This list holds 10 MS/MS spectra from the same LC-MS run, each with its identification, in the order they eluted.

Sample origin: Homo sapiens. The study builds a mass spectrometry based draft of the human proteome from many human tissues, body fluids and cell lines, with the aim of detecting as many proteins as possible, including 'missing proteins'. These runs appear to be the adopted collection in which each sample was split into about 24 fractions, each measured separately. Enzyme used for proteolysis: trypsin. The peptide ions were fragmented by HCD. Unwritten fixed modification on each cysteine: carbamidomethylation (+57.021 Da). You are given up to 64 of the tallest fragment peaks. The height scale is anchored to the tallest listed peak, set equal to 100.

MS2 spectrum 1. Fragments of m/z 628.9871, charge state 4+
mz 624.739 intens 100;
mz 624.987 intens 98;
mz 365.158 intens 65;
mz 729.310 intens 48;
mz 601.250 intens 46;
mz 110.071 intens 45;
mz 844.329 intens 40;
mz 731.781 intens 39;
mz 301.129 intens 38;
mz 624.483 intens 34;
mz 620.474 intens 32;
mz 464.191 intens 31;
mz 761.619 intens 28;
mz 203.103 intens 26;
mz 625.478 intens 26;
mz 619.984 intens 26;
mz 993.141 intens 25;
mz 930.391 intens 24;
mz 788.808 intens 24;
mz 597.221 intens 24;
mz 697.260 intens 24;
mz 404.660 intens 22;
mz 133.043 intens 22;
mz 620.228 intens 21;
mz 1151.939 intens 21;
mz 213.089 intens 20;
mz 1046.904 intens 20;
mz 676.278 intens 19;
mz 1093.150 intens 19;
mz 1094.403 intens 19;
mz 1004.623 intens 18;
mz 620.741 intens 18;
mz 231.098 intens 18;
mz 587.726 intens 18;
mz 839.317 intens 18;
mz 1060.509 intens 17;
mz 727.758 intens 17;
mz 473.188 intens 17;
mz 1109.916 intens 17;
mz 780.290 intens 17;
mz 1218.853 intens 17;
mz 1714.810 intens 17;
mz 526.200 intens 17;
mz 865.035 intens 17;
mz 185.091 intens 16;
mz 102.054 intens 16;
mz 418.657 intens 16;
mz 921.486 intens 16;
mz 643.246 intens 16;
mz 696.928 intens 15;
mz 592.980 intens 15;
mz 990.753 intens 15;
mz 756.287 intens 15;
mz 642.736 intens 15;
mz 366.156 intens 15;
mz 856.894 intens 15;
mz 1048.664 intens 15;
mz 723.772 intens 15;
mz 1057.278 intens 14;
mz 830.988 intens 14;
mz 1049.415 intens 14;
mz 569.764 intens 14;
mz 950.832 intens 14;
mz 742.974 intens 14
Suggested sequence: (+42.01)-STGHGGHCTNCQDNTDGAHCER
Match probability: 99%
Annotated peaks: 464.191 = y3; 601.250 = y4; 301.129 = y4^2; 729.310 = y6; 365.158 = y6^2; 844.329 = y7; 473.188 = y8^2; 587.726 = y10^2; 731.781 = y12^2; 788.808 = y13^2; 839.317 = y14^2; 696.928 = y18^3; 761.619 = y20^3; 231.098 = b2; 213.089 = b4^2; 676.278 = b7; 418.657 = b8^2; 526.200 = b10^2; 727.758 = b13^2; 780.290 = b21^3; 643.246 = y11-NH3^2; 597.221 = b11-H2O^2; 102.054 = a1; 203.103 = a2; 624.483 = parent-H2O^4; 624.739 = parent-NH3^4; 110.071 = Imm-H; 133.043 = Imm-C(cam); 624.987 = parent-NH3^4+i; 697.260 = y18^3+i

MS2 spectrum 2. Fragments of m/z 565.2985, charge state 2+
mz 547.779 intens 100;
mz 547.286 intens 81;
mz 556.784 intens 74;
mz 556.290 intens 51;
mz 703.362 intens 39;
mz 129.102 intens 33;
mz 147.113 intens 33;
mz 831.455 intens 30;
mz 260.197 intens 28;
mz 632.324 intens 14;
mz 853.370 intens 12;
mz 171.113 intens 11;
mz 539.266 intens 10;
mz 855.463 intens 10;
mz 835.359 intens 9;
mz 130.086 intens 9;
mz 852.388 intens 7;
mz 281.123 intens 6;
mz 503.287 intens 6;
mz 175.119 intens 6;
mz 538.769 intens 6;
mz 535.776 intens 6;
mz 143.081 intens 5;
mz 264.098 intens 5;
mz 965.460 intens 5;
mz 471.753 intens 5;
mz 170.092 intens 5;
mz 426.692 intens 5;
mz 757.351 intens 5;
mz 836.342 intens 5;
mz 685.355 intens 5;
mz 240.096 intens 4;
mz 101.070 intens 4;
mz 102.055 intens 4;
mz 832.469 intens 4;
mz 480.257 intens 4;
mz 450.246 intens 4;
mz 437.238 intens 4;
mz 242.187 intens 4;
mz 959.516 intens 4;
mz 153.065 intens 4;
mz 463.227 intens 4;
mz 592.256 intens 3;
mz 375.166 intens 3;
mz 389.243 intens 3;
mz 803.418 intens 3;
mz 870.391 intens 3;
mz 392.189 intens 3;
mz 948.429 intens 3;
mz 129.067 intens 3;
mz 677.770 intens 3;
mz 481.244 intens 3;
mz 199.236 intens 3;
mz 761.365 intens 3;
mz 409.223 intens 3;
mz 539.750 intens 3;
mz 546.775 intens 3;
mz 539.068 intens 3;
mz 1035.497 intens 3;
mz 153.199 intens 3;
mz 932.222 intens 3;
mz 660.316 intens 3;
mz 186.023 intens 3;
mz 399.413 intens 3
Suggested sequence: (+42.01)-QQKAENELK
Match probability: 99%
Annotated peaks: 147.113 = y1; 260.197 = y2; 389.243 = y3; 503.287 = y4; 632.324 = y5; 703.362 = y6; 831.455 = y7; 959.516 = y8; 480.257 = y8^2; 870.391 = b7; 129.102 = y1-H2O; 130.086 = y1-NH3; 242.187 = y2-H2O; 685.355 = y6-H2O; 281.123 = b2-H2O; 409.223 = b3-H2O; 481.244 = b4-NH3; 852.388 = b7-H2O; 853.370 = b7-NH3; 426.692 = b7-H2O^2; 965.460 = b8-H2O; 143.081 = a1; 556.290 = parent-H2O^2; 556.784 = parent-NH3^2; 101.070 = Imm-Q; 102.055 = Imm-E

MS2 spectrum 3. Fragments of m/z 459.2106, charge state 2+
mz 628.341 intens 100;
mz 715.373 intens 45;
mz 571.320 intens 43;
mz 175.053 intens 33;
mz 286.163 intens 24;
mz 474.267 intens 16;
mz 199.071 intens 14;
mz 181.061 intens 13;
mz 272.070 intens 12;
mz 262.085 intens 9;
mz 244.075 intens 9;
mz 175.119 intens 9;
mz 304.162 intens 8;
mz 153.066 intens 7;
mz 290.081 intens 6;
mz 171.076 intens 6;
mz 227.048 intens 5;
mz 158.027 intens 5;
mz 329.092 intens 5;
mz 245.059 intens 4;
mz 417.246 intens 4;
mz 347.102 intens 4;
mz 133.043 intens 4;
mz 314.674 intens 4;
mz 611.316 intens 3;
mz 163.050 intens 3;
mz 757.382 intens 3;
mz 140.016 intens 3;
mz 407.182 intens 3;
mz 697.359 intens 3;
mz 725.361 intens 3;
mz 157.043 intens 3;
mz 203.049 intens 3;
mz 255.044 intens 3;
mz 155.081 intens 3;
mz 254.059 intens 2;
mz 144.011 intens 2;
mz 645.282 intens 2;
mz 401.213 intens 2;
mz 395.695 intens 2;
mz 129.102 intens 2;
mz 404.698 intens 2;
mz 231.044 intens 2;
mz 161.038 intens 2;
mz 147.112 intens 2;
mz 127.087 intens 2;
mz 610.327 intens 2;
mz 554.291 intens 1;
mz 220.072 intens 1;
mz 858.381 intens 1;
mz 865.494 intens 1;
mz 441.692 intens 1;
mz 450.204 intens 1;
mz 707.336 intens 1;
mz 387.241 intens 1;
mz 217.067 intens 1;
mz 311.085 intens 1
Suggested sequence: (+42.01)-CSGPGLER
Match probability: 99%
Annotated peaks: 175.119 = y1; 304.162 = y2; 417.246 = y3; 474.267 = y4; 571.320 = y5; 286.163 = y5^2; 628.341 = y6; 314.674 = y6^2; 715.373 = y7; 203.049 = b1; 290.081 = b2; 347.102 = b3; 554.291 = y5-NH3; 610.327 = y6-H2O; 611.316 = y6-NH3; 697.359 = y7-H2O; 272.070 = b2-H2O; 329.092 = b3-H2O; 175.053 = a1; 262.085 = a2; 450.204 = parent-H2O^2; 127.087 = GP-CO internal; 155.081 = GP internal; 133.043 = Imm-C(cam)

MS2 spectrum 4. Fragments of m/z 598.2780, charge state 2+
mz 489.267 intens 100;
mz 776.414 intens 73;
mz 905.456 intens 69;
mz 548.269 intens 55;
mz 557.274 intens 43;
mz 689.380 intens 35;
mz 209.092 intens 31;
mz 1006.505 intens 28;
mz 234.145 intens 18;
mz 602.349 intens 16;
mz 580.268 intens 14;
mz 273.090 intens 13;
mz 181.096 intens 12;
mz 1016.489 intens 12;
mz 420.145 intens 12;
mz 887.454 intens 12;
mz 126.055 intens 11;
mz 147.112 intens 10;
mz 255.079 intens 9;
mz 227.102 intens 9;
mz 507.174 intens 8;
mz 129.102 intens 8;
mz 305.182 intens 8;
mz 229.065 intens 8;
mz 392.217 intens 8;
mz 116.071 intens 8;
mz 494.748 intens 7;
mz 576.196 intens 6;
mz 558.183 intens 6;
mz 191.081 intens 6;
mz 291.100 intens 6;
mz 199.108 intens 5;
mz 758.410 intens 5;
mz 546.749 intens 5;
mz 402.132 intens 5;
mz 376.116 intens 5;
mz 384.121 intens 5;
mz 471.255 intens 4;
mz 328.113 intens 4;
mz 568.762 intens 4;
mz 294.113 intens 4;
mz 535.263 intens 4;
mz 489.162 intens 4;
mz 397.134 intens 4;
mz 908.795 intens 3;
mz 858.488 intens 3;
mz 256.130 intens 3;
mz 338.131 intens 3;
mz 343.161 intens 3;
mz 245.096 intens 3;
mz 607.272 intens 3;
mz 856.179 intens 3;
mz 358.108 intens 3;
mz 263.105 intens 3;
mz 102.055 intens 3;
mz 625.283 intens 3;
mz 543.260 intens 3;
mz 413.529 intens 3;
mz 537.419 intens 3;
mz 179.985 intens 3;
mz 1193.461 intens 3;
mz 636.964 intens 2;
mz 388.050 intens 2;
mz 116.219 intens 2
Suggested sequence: (+42.01)-M(+15.99)TESSLPSASK
Match probability: 99%
Annotated peaks: 147.112 = y1; 234.145 = y2; 305.182 = y3; 392.217 = y4; 489.267 = y5; 602.349 = y6; 689.380 = y7; 776.414 = y8; 905.456 = y9; 1006.505 = y10; 291.100 = b2; 420.145 = b3; 507.174 = b4; 129.102 = y1-H2O; 471.255 = y5-H2O; 758.410 = y8-H2O; 887.454 = y9-H2O; 494.748 = y10-H2O^2; 227.102 = b2-CH4SO; 273.090 = b2-H2O; 402.132 = b3-H2O; 489.162 = b4-H2O; 576.196 = b5-H2O; 263.105 = a2; 256.130 = PSA internal; 343.161 = PSAS internal; 102.055 = Imm-E

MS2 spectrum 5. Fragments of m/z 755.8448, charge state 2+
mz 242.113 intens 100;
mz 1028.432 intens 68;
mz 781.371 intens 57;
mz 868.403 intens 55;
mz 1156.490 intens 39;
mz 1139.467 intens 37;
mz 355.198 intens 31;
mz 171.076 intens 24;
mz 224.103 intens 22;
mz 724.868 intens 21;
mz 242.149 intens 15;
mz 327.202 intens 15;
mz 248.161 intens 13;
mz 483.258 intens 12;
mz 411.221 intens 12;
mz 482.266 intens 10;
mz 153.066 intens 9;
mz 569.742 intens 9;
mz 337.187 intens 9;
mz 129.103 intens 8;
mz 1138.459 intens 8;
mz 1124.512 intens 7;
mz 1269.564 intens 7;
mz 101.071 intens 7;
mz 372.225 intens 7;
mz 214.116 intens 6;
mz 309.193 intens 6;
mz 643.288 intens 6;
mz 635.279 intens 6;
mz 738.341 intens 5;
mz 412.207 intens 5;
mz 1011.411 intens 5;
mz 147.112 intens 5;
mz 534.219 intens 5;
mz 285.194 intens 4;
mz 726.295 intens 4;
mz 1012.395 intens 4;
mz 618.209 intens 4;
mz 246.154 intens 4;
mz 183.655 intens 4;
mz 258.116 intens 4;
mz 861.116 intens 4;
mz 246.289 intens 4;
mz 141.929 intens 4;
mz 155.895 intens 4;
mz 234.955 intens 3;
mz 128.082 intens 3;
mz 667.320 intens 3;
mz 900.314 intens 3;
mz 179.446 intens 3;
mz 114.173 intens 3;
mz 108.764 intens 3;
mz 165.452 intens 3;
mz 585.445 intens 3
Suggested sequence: (+42.01)-AGALQCSPSDAYTK
Match probability: 99%
Annotated peaks: 147.112 = y1; 248.161 = y2; 411.221 = y3; 482.266 = y4; 781.371 = y7; 868.403 = y8; 1028.432 = y9; 1156.490 = y10; 1269.564 = y11; 171.076 = b2; 242.113 = b3; 355.198 = b4; 483.258 = b5; 643.288 = b6; 129.103 = y1-H2O; 1139.467 = y10-NH3; 569.742 = y10-H2O^2; 153.066 = b2-H2O; 224.103 = b3-H2O; 337.187 = b4-H2O; 1011.411 = b10-H2O; 1012.395 = b10-NH3; 214.116 = a3; 327.202 = a4; 242.149 = LQ internal; 534.219 = PSDAY internal; 101.071 = Imm-Q

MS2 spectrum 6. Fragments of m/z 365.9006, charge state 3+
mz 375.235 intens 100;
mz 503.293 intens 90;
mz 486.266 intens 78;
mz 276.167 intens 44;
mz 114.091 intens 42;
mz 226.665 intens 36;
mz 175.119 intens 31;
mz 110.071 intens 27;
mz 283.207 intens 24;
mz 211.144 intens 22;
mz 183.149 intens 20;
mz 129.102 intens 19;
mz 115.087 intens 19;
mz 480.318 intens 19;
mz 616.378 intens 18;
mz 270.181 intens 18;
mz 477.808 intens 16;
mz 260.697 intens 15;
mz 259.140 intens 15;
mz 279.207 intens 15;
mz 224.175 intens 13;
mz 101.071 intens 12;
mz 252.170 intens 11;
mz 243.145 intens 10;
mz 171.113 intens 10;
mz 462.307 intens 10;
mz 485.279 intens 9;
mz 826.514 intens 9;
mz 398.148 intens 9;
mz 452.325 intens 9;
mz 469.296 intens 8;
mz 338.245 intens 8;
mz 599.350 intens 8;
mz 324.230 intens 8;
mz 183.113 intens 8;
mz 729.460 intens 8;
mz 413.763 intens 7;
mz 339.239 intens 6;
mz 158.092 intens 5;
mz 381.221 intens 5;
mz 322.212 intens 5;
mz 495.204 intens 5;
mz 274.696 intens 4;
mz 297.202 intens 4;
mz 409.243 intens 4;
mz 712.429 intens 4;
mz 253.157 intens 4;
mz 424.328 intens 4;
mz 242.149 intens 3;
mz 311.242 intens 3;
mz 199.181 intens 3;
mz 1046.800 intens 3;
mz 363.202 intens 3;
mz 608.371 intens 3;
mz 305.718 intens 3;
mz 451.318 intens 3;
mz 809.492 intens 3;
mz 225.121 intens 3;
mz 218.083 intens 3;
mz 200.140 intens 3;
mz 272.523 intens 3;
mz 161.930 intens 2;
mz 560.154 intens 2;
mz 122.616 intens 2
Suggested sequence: (+42.01)-VKPLLQVTR
Match probability: 99%
Annotated peaks: 175.119 = y1; 276.167 = y2; 375.235 = y3; 503.293 = y4; 616.378 = y5; 729.460 = y6; 826.514 = y7; 413.763 = y7^2; 477.808 = y8^2; 270.181 = b2; 480.318 = b4; 297.202 = b5^2; 158.092 = y1-NH3; 259.140 = y2-NH3; 485.279 = y4-H2O; 486.266 = y4-NH3; 243.145 = y4-H2O^2; 599.350 = y5-NH3; 712.429 = y6-NH3; 809.492 = y7-NH3; 469.296 = y8-NH3^2; 252.170 = b2-H2O; 253.157 = b2-NH3; 462.307 = b4-H2O; 114.091 = a1; 339.239 = a3; 452.325 = a4; 183.149 = PL-CO internal; 211.144 = PL internal; 242.149 = LQ internal; 324.230 = PLL internal; 101.071 = Imm-Q

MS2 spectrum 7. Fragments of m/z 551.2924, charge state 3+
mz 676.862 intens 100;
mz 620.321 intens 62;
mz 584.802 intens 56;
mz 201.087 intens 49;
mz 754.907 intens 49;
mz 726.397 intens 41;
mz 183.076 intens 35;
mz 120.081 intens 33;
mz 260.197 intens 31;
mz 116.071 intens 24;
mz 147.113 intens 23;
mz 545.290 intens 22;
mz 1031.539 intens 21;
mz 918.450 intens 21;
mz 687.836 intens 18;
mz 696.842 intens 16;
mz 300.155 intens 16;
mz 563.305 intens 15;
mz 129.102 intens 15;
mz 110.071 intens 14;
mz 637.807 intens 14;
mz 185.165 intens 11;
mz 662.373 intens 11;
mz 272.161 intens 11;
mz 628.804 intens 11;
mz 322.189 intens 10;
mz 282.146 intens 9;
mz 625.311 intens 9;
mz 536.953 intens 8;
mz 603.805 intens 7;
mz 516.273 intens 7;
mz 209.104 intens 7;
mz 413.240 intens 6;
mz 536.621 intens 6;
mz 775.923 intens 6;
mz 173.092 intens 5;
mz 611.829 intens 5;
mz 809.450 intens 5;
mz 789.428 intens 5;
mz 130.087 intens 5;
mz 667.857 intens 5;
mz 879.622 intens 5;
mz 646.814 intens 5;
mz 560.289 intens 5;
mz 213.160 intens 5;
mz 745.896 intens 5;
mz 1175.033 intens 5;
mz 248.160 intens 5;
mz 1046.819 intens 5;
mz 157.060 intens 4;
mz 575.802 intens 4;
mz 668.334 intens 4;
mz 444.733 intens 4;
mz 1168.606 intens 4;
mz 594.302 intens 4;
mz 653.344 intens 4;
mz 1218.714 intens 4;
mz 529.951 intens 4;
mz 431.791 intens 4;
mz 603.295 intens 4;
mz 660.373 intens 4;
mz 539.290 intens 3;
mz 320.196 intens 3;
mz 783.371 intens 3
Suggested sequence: (+42.01)-TGVLAHLEEERDLK
Match probability: 99%
Annotated peaks: 147.113 = y1; 260.197 = y2; 660.373 = y5; 918.450 = y7; 1031.539 = y8; 516.273 = y8^2; 1168.606 = y9; 584.802 = y9^2; 620.321 = y10^2; 676.862 = y11^2; 726.397 = y12^2; 754.907 = y13^2; 201.087 = b2; 300.155 = b3; 413.240 = b4; 696.842 = b12^2; 129.102 = y1-H2O; 130.087 = y1-NH3; 575.802 = y9-H2O^2; 667.857 = y11-H2O^2; 745.896 = y13-H2O^2; 183.076 = b2-H2O; 282.146 = b3-H2O; 687.836 = b12-H2O^2; 116.071 = a1; 173.092 = a2; 272.161 = a3; 545.290 = parent-H2O^3; 185.165 = VL-CO internal; 209.104 = AH internal; 213.160 = VL internal; 322.189 = LAH internal; 110.071 = Imm-H

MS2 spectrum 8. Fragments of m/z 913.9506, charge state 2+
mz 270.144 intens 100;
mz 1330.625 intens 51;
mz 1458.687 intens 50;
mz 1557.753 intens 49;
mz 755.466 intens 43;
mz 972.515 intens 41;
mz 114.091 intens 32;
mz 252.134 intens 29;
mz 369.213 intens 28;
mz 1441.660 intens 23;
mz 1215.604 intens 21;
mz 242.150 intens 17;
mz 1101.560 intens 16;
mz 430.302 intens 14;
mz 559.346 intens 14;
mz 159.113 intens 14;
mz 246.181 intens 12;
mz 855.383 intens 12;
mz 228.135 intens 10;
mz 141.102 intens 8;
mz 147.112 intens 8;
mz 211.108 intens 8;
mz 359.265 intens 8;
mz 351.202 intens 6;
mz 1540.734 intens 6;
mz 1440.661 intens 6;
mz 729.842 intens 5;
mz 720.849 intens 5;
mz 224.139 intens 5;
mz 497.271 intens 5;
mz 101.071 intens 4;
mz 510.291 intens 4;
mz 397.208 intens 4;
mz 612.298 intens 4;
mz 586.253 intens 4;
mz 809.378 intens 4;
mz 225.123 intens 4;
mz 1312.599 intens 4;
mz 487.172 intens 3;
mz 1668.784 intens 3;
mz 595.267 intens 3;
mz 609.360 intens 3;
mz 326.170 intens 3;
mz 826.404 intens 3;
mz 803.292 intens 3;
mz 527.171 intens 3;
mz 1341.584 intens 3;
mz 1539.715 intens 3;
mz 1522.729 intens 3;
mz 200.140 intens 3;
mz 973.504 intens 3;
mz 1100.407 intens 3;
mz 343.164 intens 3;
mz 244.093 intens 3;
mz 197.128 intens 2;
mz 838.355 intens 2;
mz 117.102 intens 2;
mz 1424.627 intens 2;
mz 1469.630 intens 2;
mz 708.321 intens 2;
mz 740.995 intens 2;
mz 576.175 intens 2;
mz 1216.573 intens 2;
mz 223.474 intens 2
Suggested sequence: (+42.01)-VQVQDNEGCPVEALVK
Match probability: 99%
Annotated peaks: 147.112 = y1; 246.181 = y2; 359.265 = y3; 430.302 = y4; 559.346 = y5; 755.466 = y7; 972.515 = y9; 1101.560 = y10; 1215.604 = y11; 1330.625 = y12; 1458.687 = y13; 729.842 = y13^2; 1557.753 = y14; 270.144 = b2; 369.213 = b3; 497.271 = b4; 612.298 = b5; 855.383 = b7; 1441.660 = y13-NH3; 720.849 = y13-H2O^2; 1540.734 = y14-NH3; 1668.784 = y15-NH3; 252.134 = b2-H2O; 351.202 = b3-H2O; 595.267 = b5-NH3; 838.355 = b7-NH3; 114.091 = a1; 242.150 = a2; 197.128 = PV internal; 200.140 = QV-CO internal; 228.135 = QV internal; 244.093 = QD internal; 326.170 = PVE internal; 343.164 = VQD internal; 397.208 = PVEA internal; 510.291 = PVEAL internal; 609.360 = PVEALV internal; 101.071 = Imm-Q

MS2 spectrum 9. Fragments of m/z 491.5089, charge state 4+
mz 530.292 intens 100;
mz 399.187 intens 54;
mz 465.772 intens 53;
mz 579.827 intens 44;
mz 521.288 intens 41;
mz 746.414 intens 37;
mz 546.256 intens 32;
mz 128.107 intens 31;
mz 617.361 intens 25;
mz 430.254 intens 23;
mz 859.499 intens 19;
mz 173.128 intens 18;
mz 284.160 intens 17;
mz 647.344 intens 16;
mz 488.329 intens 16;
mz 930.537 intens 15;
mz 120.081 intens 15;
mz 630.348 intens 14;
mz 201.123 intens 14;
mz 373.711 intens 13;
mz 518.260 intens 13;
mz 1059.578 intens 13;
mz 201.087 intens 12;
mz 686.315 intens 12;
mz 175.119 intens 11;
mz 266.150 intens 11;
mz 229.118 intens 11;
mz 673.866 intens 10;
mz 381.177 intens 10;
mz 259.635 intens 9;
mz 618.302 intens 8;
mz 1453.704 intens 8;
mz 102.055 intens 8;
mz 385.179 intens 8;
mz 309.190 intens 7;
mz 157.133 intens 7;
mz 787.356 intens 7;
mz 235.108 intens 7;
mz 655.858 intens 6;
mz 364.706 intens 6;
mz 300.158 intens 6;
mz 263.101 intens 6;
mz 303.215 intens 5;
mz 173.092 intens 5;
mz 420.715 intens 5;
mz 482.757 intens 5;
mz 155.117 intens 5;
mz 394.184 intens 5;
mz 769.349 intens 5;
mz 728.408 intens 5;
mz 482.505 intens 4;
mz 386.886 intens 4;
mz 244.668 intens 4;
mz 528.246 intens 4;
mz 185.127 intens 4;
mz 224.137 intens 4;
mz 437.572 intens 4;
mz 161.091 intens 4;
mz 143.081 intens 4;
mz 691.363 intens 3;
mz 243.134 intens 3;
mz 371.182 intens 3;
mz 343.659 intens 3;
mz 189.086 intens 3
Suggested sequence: (+42.01)-LQDFASTVEALEEGKKR
Match probability: 99%
Annotated peaks: 175.119 = y1; 303.215 = y2; 488.329 = y4; 244.668 = y4^2; 309.190 = y5^2; 746.414 = y6; 373.711 = y6^2; 859.499 = y7; 430.254 = y7^2; 930.537 = y8; 465.772 = y8^2; 1059.578 = y9; 530.292 = y9^2; 579.827 = y10^2; 386.886 = y10^3; 630.348 = y11^2; 673.866 = y12^2; 284.160 = b2; 399.187 = b3; 546.256 = b4; 728.408 = y6-H2O; 364.706 = y6-H2O^2; 521.288 = y9-H2O^2; 266.150 = b2-H2O; 381.177 = b3-H2O; 528.246 = b4-H2O; 686.315 = b6-H2O; 787.356 = b7-H2O; 128.107 = a1; 518.260 = a4; 157.133 = AL-CO internal; 161.091 = ST-CO internal; 173.092 = EA-CO internal; 173.128 = TV-CO internal; 185.127 = AL internal; 189.086 = ST internal; 201.087 = EA internal; 201.123 = TV internal; 229.118 = VE internal; 235.108 = DF-CO internal; 243.134 = LE internal; 263.101 = DF internal; 102.055 = Imm-E; 120.081 = Imm-F

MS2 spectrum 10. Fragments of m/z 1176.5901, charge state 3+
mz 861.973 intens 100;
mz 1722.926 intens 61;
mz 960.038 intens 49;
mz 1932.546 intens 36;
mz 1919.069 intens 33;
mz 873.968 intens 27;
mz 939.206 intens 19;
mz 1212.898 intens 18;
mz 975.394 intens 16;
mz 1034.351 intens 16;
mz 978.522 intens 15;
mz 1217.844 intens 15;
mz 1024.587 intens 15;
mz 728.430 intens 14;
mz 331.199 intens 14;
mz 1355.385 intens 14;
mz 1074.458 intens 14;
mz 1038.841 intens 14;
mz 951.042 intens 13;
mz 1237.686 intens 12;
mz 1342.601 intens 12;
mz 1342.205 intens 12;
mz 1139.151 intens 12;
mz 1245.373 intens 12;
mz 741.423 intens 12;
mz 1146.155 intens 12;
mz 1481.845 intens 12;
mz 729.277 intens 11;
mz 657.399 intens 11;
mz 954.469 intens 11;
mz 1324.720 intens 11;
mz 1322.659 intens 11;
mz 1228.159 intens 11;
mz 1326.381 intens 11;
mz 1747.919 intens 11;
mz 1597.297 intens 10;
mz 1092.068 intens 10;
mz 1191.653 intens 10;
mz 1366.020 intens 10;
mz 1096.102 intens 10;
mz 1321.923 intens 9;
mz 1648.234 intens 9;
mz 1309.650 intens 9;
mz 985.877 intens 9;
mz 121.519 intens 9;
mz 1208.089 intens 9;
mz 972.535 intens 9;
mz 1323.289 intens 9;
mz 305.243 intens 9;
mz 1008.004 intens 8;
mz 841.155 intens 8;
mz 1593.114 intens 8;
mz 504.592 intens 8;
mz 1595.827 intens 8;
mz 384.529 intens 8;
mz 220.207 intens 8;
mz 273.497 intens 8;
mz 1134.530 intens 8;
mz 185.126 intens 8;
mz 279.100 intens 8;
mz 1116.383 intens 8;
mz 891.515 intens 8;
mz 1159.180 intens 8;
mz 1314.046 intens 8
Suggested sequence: (+42.01)-EEGPYEVEVTYDGVPVPGSPFPLEAVAPTKPSK
Match probability: 90%
Annotated peaks: 331.199 = y3; 657.399 = y6; 728.430 = y7; 1481.845 = y14; 741.423 = y14^2; 1722.926 = y17; 861.973 = y17^2; 1919.069 = y19; 960.038 = y19^2; 975.394 = b8; 1074.458 = b9; 951.042 = y19-H2O^2; 729.277 = b6-H2O